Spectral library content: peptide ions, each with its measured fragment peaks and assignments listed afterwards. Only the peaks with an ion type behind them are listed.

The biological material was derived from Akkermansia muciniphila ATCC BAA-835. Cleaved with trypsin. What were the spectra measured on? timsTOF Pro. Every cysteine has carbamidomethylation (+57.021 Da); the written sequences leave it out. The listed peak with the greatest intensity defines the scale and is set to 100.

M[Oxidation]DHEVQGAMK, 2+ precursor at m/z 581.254
#1 (278.153, 1) (y2)
#2 (398.163, 2) (b7-H2O²⁺)
#3 (400.130, 2) (b3)
#4 (406.207, 2) (y4)
#5 (407.162, 2) (b7²⁺)
#6 (442.685, 1) (b8²⁺)
#7 (499.224, 2) (y9-NH3²⁺)
#8 (507.735, 2) (y9²⁺)
#9 (529.168, 5) (b4)
#10 (564.238, 2) (b5-CH4SO)
#11 (572.243, 2) (precursor-H2O²⁺)
#12 (572.753, 2) (precursor-NH3²⁺)
#13 (628.240, 4) (b5)
#14 (633.348, 3) (y6)
#15 (745.359, 1) (y7-NH3)
#16 (762.387, 2) (y7)
#17 (867.332, 1) (b8-NH3)
#18 (899.442, 10) (y8)
#19 (1161.499, 100) (precursor)
Certainty: confident

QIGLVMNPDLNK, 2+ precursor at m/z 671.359
#1 (214.155, 35) (a2)
#2 (224.140, 18) (b2-H2O)
#3 (242.152, 63) (b2)
#4 (374.235, 22) (y3)
#5 (384.261, 49) (a4)
#6 (395.224, 43) (b4-NH3)
#7 (412.254, 22) (b4)
#8 (494.294, 98) (b5-NH3)
#9 (511.324, 28) (b5)
#10 (569.291, 26) (y5-NH3)
#11 (586.320, 82) (y5)
#12 (700.364, 62) (y6)
#13 (756.415, 22) (b7)
#14 (831.402, 100) (y7)
#15 (930.472, 54) (y8)
#16 (1043.570, 20) (y9)
#17 (1100.574, 63) (y10)
#18 (1213.666, 57) (y11)
Certainty: confident

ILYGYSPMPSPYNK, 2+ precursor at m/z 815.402
#1 (227.174, 4) (b2)
#2 (390.239, 5) (b3)
#3 (405.180, 6) (int GYSP)
#4 (447.256, 23) (b4)
#5 (471.184, 15) (int YGYS)
#6 (497.242, 10) (int LYGY)
#7 (521.273, 21) (y4)
#8 (669.363, 4) (a6)
#9 (673.302, 5) (int PMPSPY)
#10 (679.346, 28) (b6-H2O)
#11 (688.322, 20) (y6-NH3)
#12 (693.813, 7) (y12-NH3²⁺)
#13 (697.355, 19) (b6)
#14 (705.354, 66) (y6)
#15 (794.409, 4) (b7)
#16 (806.390, 7) (precursor-H2O²⁺)
#17 (806.898, 9) (precursor-NH3²⁺)
#18 (915.447, 6) (y8-H2O)
#19 (925.456, 19) (b8)
#20 (933.450, 100) (y8)
#21 (1020.482, 25) (y9)
#22 (1166.510, 4) (y10-NH3)
#23 (1183.544, 5) (y10)
#24 (1403.630, 73) (y12)
Certainty: confident

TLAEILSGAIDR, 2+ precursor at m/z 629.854
#1 (290.148, 4) (y2)
#2 (387.223, 6) (a4)
#3 (415.215, 8) (b4)
#4 (474.267, 4) (y4)
#5 (528.300, 36) (b5)
#6 (531.288, 25) (y5)
#7 (618.318, 77) (y6)
#8 (641.391, 7) (b6)
#9 (731.400, 100) (y7)
#10 (844.489, 24) (y8)
#11 (973.516, 5) (y9)
#12 (1044.563, 59) (y10)
#13 (1258.688, 44) (precursor)
Certainty: confident

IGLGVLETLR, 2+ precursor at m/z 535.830
#1 (243.135, 1) (int LE)
#2 (266.186, 2) (b3-H2O)
#3 (270.178, 2) (int LGV)
#4 (313.221, 4) (a4)
#5 (341.213, 6) (b4)
#6 (389.247, 2) (y3)
#7 (412.288, 11) (a5)
#8 (422.275, 2) (b5-H2O)
#9 (440.283, 6) (b5)
#10 (518.290, 33) (y4)
#11 (526.821, 5) (precursor-H2O²⁺)
#12 (631.374, 71) (y5)
#13 (730.443, 24) (y6)
#14 (765.445, 1) (b8-H2O)
#15 (783.456, 1) (b8)
#16 (787.463, 100) (y7)
#17 (900.546, 19) (y8)
#18 (939.560, 7) (y9-H2O)
#19 (957.569, 56) (y9)
Certainty: confident